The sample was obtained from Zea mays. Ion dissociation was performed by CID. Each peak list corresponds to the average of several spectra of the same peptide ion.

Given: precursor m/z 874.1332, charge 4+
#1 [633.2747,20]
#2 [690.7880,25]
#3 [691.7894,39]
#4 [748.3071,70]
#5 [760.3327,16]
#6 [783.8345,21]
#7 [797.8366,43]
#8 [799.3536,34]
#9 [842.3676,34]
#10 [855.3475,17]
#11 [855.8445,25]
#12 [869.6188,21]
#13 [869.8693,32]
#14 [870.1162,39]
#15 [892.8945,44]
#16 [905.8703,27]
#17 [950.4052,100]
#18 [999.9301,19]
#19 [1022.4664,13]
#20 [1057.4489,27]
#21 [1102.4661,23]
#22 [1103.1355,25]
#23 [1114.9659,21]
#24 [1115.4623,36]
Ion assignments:
* 633.2747 = b_12 2+
* 690.7880 = b_13 2+
* 691.7894 = y_13 2+
* 748.3071 = b_14 2+
* 760.3327 = y_7
* 797.8366 = b_15 2+
* 842.3676 = y_16 2+
* 855.3475 = b_16 2+
* 855.8445 = b_16 2+ 13C
* 869.6188 = parent-H2O 4+
* 869.8693 = parent-NH3 4+
* 870.1162 = parent-NH3 4+ 13C
* 892.8945 = y_17 2+
* 905.8703 = b_17 2+
* 950.4052 = y_18 2+
* 1022.4664 = b_9
* 1057.4489 = y_20 2+
* 1102.4661 = y_31 3+
* 1114.9659 = y_21 2+
* 1115.4623 = y_21 2+ 13C
Interpretation: STDEPHLLEGDADDVDTSTIGANHDQPGENSEK
Confidence: good
Mods: none
Formula: C141H217N41O63
Calculated monoisotopic mass: 3492.5037 Da
Matched intensity: 87%
Bond coverage: 10 of 32